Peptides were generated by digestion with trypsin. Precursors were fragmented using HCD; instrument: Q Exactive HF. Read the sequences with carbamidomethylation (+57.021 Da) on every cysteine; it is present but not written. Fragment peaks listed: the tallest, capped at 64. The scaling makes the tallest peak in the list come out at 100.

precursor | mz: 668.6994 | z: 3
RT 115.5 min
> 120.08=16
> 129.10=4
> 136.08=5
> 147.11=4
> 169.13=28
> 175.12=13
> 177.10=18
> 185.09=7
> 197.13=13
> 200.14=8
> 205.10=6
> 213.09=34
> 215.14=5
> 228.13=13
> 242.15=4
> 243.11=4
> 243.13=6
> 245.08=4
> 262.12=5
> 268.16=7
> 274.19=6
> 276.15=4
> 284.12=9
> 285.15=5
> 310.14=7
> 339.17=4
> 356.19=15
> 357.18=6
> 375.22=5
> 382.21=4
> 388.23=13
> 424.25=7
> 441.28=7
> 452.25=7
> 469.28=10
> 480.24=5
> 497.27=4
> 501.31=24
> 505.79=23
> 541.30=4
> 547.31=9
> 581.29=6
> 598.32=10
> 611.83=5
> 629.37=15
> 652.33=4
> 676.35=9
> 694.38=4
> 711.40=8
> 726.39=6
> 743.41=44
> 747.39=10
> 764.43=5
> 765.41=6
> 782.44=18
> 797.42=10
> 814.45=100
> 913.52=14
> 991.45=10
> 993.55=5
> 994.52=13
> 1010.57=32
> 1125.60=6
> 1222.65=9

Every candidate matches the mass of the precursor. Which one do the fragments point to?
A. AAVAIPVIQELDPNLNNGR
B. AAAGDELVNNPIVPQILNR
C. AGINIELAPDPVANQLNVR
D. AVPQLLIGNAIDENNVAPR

AGINIELAPDPVANQLNVR (C).

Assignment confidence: secure
Interpreted peaks: 175.12 y1, 274.19 y2, 388.23 y3, 501.31 y4, 629.37 y5, 743.41 y6, 814.45 y7, 913.52 y8, 1010.57 y9, 505.79 y9 2+, 1125.60 y10, 1222.65 y11, 611.83 y11 2+, 242.15 b3, 356.19 b4, 469.28 b5, 598.32 b6, 711.40 b7, 782.44 b8, 994.52 b10, 726.39 y6-NH3, 797.42 y7-NH3, 993.55 y9-NH3, 497.27 y9-NH3 2+, 339.17 b4-NH3, 452.25 b5-NH3, 581.29 b6-NH3, 694.38 b7-NH3, 764.43 b8-H2O, 765.41 b8-NH3, 441.28 a5, 169.13 int PV-CO, 185.09 int PD-CO, 197.13 int PV, 200.14 int IN-CO, 213.09 int PD, 215.14 int IE-CO, 228.13 int IN, 243.11 int NQ, 243.13 int IE, 268.16 int PVA, 284.12 int APD, 285.15 int GIN, 310.14 int PDP, 357.18 int NIE, 382.21 int PVAN, 480.24 int PDPVA